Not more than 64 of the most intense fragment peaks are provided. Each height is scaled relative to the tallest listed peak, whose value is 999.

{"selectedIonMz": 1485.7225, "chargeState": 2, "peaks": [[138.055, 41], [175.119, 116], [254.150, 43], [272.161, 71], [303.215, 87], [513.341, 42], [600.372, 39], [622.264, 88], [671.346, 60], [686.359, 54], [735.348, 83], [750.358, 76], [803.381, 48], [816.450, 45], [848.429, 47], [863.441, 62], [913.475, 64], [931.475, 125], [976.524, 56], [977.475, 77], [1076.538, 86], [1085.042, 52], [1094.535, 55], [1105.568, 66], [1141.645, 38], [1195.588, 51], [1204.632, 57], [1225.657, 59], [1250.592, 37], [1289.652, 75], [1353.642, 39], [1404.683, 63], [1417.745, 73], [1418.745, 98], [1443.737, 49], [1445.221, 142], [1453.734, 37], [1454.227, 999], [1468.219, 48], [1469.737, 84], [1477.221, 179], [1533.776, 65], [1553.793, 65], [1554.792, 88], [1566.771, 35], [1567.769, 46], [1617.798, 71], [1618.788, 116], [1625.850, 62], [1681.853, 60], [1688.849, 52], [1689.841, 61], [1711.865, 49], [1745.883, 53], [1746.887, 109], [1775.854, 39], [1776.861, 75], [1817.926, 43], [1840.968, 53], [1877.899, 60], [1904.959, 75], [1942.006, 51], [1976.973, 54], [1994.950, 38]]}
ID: KLASLSSEDYTSAGGVDNVVEIINM(ox)ADR
Chance of being right: 0.99
Precursor error: +0.6 ppm | Bonds covered: 16 of 27
Explained peaks: 175.119 y1, 622.264 y5, 735.348 y6, 848.429 y7, 977.475 y8, 1076.538 y9, 1289.652 y11, 1404.683 y12, 1617.798 y15, 1688.849 y16, 1775.854 y17, 513.341 b5, 600.372 b6, 816.450 b8, 931.475 b9, 1094.535 b10, 1195.588 b11, 1353.642 b13, 1566.771 b16, 671.346 y6-CH4SO, 1225.657 y11-CH4SO, 1553.793 y15-CH4SO, 1711.865 y17-CH4SO, 913.475 b9-H2O, 1877.899 b19-NH3, 1976.973 b20-NH3, 1453.734 precursor-CH4SO++, 1477.221 precursor-NH3++, 254.150 int. LAS-H2O, 272.161 int. LAS, 1554.792 y15-CH4SO M+1, 1567.769 b16 M+1, 1618.788 y15 M+1, 1689.841 y16 M+1, 1776.861 y17 M+1

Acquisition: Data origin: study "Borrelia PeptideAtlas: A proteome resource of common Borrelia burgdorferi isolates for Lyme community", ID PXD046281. The sample comes from Borreliella burgdorferi. Recorded for this sample: run type: fraction series; strain: B31-5A4; extract: total proteome, high pH reversed-phase fractionation; fraction: fraction 3.